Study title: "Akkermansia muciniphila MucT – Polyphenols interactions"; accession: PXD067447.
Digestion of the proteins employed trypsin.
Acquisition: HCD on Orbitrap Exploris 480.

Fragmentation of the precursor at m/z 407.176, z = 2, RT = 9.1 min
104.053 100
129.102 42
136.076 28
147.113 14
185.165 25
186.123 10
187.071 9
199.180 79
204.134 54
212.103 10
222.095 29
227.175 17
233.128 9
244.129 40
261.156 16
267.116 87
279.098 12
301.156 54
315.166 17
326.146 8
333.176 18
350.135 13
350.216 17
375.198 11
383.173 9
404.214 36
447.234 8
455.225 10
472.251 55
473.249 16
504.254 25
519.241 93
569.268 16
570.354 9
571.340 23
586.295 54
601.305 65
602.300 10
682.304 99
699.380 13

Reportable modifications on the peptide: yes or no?
Modifications to report: none.

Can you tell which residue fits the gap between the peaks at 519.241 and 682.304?
The step is 163.063; tyrosine (Y) has residue mass 163.063 and matches it.

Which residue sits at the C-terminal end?
Lysine [K].

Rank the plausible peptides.
MYDAEGK [0.99]

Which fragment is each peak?
  104.05 M immonium
  129.10 y1-H2O
  136.08 Y immonium
  147.11 y1
  186.12 y2-H2O
  187.07 DA internal
  204.13 y2
  267.12 a2
  279.10 YD internal
  315.17 y3-H2O
  333.18 y3
  350.14 YDA internal
  404.21 y4
  519.24 y5
  682.30 y6
Probably mixed in: LINPNNK, 2+, precursor 406.74. Ions: b2 227.18, y2 261.16, y3 375.20, y4 472.25, y5 586.30, y6 699.38